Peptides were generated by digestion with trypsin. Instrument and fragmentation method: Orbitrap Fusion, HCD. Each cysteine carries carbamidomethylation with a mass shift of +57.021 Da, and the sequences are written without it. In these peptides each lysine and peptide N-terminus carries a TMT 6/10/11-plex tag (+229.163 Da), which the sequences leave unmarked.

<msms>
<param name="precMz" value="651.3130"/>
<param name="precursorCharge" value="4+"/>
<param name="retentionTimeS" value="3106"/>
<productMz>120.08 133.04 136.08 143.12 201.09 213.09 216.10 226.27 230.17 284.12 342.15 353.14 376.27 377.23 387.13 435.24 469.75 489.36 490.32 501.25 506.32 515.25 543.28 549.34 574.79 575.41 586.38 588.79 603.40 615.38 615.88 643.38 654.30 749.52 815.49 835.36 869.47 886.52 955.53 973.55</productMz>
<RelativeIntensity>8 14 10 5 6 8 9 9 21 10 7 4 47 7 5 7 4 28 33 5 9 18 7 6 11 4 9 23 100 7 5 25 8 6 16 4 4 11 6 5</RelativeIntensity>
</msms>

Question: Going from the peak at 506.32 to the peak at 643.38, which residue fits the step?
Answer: The spacing of 137.06 matches histidine (H), whose residue mass is 137.06.

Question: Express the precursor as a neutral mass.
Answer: The calculation (m/z − 1.00728) × 4 returns 2601.223 Da.

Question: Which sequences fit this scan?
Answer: LYHPECFMCSDCGLNLK
ID confidence: 0.99

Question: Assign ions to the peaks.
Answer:
imm. F	120.08
imm. C(cam)	133.04
imm. Y	136.08
whole tag	230.17
y1	376.27
internal PEC	387.13
b5^2	435.24
y2	489.36
b2	506.32
b6^2	515.25
y3-17	586.38
b7^2	588.79
y3	603.40
a3	615.38
b3	643.38
b8^2	654.30
b11^2	835.36
b5	869.47

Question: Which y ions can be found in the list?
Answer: y1, y2 and y3.

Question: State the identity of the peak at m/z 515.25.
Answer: The m/z 515.25 peak is b6^2, meaning the first 6 residues (LYHPEC), charge 2+.

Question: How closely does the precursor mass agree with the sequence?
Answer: theoretical_mz=651.3136; error=-1.0 ppm.

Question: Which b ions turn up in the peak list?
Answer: b2, b3, b5, b6, b7, b8 and b11.